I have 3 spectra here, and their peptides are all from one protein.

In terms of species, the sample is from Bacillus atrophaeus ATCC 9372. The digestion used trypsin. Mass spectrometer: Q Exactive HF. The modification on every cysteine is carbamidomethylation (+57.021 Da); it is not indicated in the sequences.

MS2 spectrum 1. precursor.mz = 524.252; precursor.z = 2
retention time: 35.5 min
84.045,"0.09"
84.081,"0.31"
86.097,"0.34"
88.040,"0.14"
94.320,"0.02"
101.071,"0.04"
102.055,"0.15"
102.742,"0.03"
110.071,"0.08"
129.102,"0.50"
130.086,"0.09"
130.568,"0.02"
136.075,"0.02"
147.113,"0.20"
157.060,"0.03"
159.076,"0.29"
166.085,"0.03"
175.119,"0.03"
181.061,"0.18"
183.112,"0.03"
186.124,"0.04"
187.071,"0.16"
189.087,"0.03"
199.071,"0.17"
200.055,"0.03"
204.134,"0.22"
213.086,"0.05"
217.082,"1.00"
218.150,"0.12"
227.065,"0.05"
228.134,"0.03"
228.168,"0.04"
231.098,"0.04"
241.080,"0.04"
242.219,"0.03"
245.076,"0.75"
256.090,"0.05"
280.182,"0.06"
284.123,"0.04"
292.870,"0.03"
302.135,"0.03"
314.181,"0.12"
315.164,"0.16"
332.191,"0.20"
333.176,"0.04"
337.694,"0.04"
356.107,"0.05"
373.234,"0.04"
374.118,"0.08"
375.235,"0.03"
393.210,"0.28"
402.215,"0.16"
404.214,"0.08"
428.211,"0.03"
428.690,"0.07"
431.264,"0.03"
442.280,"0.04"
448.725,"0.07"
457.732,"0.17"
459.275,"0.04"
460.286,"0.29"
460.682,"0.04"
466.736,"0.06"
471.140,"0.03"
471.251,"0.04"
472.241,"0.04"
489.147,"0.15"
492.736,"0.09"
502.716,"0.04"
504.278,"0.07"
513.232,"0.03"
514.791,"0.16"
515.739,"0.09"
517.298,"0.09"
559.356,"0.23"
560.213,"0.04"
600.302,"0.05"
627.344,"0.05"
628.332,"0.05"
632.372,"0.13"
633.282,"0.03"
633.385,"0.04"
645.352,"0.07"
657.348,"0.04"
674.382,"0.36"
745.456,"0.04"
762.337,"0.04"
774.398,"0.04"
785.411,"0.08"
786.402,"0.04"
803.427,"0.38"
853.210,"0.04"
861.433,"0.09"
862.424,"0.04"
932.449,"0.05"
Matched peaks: imm(E-H2O) = 84.045, imm(K-NH3) = 84.081, imm(L/I) = 86.097, a1 = 88.040, imm(Q) = 101.071, imm(E) = 102.055, y1-H2O = 129.102, y1-NH3 = 130.086, y1 = 147.113, a2 = 159.076, b2 = 187.071, y2 = 218.150, b3-H2O = 256.090, y3-H2O = 315.164, y3 = 333.176, y4 = 404.214, int. QLAD = 428.211, y9-H2O++ = 457.732, y9++ = 466.736, precursor-NH3++ = 515.739, y5 = 517.298, y6-H2O = 627.344, y6-NH3 = 628.332, y6 = 645.352, y7 = 774.398, y8 = 861.433
Top candidate: DASEQLADAK
Match confidence: 99%

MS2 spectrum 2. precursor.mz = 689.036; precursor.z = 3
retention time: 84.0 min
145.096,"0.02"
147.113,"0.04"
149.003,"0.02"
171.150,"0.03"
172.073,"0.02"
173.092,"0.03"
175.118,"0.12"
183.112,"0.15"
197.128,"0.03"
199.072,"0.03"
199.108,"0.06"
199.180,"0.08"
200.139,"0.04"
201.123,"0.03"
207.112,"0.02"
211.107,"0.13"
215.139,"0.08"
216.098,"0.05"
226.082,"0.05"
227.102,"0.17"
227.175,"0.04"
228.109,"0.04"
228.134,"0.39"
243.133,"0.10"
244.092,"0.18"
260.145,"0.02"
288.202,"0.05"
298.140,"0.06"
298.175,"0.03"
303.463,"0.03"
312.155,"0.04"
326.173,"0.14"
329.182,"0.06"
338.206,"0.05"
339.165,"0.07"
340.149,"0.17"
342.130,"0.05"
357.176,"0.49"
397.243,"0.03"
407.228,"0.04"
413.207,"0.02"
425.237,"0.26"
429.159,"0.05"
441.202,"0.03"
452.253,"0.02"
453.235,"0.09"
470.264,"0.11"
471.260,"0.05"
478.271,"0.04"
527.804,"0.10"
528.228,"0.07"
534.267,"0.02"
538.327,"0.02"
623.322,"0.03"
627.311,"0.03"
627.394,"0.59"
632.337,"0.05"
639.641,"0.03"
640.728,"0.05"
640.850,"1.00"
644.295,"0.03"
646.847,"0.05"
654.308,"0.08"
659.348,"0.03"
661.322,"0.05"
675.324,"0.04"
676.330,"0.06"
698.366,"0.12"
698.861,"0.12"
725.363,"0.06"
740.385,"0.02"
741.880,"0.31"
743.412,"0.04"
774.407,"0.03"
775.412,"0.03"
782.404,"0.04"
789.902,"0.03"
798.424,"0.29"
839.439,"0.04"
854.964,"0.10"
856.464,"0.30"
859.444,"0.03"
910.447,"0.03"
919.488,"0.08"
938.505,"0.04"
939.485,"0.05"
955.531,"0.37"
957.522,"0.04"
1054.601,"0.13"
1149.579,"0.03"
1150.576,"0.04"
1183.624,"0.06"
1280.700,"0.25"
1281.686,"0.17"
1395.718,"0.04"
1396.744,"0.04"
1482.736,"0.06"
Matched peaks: y1 = 175.118, int. LS-H2O = 183.112, int. PE-CO = 199.108, int. LL-CO = 199.180, a2 = 200.139, int. LS = 201.123, b2-NH3 = 211.107, int. EL-CO = 215.139, int. NE-CO = 216.098, int. NE-H2O = 226.082, int. PE = 227.102, int. LL = 227.175, b2 = 228.134, int. EL = 243.133, int. NE = 244.092, y2 = 288.202, int. PEV = 326.173, a3 = 329.182, b3-H2O = 339.165, b3-NH3 = 340.149, int. DPE = 342.130, b3 = 357.176, int. PEVV = 425.237, int. SDPE = 429.159, b4-H2O = 452.253, b4-NH3 = 453.235, b4 = 470.264, y8++ = 478.271, y9++ = 527.804, y5 = 627.394, y11-NH3++ = 632.337, y11++ = 640.850, int. PEVVND = 654.308, y12++ = 698.366, y12++ 13C = 698.861, y13++ = 741.880, y14-NH3++ = 789.902, y14++ = 798.424, y7-NH3 = 839.439, y15++ = 854.964, y7 = 856.464, y16++ = 919.488, y8-NH3 = 938.505, y8 = 955.531, y9 = 1054.601, y11 = 1280.700, y12 = 1395.718
Top candidate: LNELLSDPEVVNDPNKLR
Match confidence: 99%

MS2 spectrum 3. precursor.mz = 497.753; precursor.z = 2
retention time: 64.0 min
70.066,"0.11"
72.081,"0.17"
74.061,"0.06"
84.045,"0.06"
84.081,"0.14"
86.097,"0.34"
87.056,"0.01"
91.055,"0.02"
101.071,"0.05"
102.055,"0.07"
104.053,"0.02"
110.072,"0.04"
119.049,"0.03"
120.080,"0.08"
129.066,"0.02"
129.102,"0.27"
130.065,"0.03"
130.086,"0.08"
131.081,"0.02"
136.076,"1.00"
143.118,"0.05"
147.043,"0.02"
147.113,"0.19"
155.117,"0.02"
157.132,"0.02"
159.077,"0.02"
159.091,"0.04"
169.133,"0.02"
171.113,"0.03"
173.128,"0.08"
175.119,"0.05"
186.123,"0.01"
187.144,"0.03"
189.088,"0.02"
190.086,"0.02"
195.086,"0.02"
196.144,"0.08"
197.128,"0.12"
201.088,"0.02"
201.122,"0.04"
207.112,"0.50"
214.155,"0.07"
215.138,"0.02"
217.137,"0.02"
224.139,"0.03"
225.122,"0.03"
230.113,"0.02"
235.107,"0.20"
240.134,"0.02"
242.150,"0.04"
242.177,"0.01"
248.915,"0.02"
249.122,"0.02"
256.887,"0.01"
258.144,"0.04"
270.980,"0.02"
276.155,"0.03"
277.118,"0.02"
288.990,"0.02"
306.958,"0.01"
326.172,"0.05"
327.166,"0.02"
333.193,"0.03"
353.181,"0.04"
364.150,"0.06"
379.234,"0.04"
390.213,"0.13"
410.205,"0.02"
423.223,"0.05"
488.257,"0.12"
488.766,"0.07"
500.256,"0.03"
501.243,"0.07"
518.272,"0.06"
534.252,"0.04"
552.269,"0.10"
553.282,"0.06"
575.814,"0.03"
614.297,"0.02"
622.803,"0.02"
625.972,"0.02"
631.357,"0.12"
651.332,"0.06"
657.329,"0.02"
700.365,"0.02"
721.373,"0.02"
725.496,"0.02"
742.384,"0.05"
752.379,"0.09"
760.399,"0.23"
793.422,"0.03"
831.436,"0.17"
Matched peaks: imm(E-H2O) = 84.045, imm(K-NH3) = 84.081, imm(L/I) = 86.097, imm(Q) = 101.071, imm(E) = 102.055, y1-H2O = 129.102, y1-NH3 = 130.086, imm(Y) = 136.076, y1 = 147.113, imm(W) = 159.091, int. AE = 201.088, a2 = 207.112, b2 = 235.107, y2 = 333.193, b3 = 364.150, y3 = 390.213, y4-NH3 = 501.243, y4 = 518.272, y5 = 631.357, y6-H2O = 742.384, y6 = 760.399, y7 = 831.436
Top candidate: YAELQGWK
Match confidence: 99%
Likely interfering peptide: QLTVEFEK, 2+, precursor 497.27. Ions: b2 = 242.150, y2 = 276.155, y3 = 423.223, y4 = 552.269, y5 = 651.332, y6 = 752.379

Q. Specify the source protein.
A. Peptide chain release factor 1 (prfA, A0ABM5M258).

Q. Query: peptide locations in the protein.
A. LNELLSDPEVVNDPNKLR (15-32), DASEQLADAK (53-62), YAELQGWK (137-144).

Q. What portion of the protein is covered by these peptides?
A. 36 of 356 residues covered (10%).